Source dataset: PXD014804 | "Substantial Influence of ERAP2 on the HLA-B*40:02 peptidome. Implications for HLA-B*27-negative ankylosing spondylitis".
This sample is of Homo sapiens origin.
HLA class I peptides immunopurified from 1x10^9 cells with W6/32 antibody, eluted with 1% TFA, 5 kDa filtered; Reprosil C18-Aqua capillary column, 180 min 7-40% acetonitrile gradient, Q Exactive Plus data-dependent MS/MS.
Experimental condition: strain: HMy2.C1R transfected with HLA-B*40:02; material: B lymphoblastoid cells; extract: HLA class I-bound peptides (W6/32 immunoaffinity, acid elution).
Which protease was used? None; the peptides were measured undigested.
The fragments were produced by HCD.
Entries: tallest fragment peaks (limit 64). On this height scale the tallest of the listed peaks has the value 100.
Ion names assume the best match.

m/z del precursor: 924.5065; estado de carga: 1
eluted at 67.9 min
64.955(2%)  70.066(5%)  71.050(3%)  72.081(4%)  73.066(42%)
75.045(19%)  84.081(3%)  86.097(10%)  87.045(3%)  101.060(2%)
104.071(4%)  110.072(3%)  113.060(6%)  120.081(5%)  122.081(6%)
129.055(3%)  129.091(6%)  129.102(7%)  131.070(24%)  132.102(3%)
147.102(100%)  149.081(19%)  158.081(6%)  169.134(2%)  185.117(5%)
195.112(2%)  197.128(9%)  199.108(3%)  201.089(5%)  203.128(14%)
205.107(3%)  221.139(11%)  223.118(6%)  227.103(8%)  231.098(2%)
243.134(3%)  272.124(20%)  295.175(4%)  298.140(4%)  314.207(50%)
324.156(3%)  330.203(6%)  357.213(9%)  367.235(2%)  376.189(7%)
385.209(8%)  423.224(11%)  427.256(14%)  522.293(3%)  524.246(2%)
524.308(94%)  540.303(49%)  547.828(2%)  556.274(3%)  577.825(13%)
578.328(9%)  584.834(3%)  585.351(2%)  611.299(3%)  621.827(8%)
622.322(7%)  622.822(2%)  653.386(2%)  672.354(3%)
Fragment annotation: 314.21 y3 +PVV | 540.30 y5 +PE | 653.39 y6 +I | 201.09 b2 +AE | 272.12 b3 +A | 385.21 b4 +I | 611.30 b6 +PE | 522.29 y5-18 | 357.21 a4 | 324.16 internal-PEP | 423.22 internal-PEPV | 70.07 immonium P | 72.08 immonium V | 86.10 immonium L/I
Assignment: AEAIPEPVV (confidence 0.99)
PTMs: none
Molecular formula: C42H69N9O14
Theoretical neutral mass: 923.4964 Da
Backbone bonds with an ion: 4 of 8
Source protein: E3 ubiquitin-protein ligase Jade-2 (JADE2, Q9NQC1)
Protein positions: 95-103
Precursor neutral mass: 923.499 Da
Stretches of unproven order: A1-E2, P5-E6, P7-V9